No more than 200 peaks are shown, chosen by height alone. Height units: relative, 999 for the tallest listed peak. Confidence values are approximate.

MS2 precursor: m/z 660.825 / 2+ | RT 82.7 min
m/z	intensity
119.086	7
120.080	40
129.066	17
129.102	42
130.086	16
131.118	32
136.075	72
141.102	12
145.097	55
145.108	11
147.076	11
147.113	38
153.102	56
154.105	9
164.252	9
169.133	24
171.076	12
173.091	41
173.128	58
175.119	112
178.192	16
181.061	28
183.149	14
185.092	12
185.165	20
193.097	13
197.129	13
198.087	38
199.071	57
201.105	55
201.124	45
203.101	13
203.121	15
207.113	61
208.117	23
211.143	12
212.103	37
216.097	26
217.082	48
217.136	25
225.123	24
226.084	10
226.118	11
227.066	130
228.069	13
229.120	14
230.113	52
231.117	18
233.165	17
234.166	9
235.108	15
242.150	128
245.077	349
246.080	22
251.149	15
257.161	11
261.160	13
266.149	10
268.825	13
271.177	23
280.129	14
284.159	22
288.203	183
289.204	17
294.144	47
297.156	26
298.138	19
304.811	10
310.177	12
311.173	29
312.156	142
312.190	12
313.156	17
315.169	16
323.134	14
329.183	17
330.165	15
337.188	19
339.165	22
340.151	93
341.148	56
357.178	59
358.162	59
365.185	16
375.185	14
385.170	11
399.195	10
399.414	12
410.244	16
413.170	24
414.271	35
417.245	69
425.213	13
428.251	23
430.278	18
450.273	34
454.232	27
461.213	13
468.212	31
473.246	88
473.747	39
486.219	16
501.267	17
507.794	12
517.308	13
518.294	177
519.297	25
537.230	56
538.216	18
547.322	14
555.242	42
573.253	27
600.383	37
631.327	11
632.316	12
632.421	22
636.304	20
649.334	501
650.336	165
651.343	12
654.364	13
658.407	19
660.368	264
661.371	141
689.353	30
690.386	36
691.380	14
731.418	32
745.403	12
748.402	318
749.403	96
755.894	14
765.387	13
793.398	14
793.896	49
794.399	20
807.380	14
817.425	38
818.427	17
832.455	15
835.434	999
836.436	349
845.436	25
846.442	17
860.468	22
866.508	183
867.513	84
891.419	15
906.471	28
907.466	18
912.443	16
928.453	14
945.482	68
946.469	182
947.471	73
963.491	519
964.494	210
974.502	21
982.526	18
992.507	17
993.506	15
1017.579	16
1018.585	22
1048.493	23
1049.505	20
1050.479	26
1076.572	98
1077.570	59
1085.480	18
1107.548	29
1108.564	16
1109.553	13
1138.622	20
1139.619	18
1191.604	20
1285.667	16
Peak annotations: y1 +R = 175.119, y2 +I = 288.203, y3 +E = 417.245, y4 +T = 518.294, y5 +M = 649.334, y6 +V = 748.402, y7 +S = 835.434, y8 +Q = 963.491, y9 +I = 1076.572, y10 +D = 1191.604, b2 +ED = 245.077, b3 +I = 358.162, b4 +Q = 486.219, b5 +S = 573.253, y2-17 = 271.177, y4-17 = 501.267, y5-18 = 631.327, y7-18 = 817.425, y8-18 = 945.482, y8-17 = 946.469, y8-18^2+ = 473.246, b2-18 = 227.066, b3-18 = 340.151, b4-18 = 468.212, b5-18 = 555.242, a2 = 217.082, a3 = 330.165, int QS-18 = 198.087, int DI-28 = 201.124, int VM-28 = 203.121, int QS = 216.097, int DI = 229.120, int VM = 231.117, int IQ = 242.150, int QSV-18 = 297.156, int IQS-18 = 311.173, int QSV = 315.169, int IQS = 329.183, int DIQ = 357.178, int IQSV = 428.251, b2-18 13C = 228.069, b2 13C = 246.080, y2 13C = 289.204, y8-18^2+ 13C = 473.747, y4 13C = 519.297, y5 13C = 650.336, y5 13C2 = 651.343, y6 13C = 749.403, y7-18 13C = 818.427, y7 13C = 836.436, y8-17 13C = 947.471, y8 13C = 964.494, y9 13C = 1077.570
Candidate: EDIQSVMTEIR (99%)
Calculated mass: 1319.6391 Da; Matched intensity: 63%; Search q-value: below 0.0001; Protein match: Coatomer subunit beta (COPB1, P53618); Residues: 470-480; Organism: Homo sapiens; Measured neutral mass: 1319.635 Da; Order not fixed by the main ion series: none

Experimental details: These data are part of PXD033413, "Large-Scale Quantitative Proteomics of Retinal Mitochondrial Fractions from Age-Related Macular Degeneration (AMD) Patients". Species of origin: Homo sapiens. The sample: material: retinal pigment epithelium, organelle-enriched fraction; clinical group: no AMD (Minnesota Grading System stage 1). The protease used was trypsin. Measurements were performed with Orbitrap Fusion Lumos as the instrument.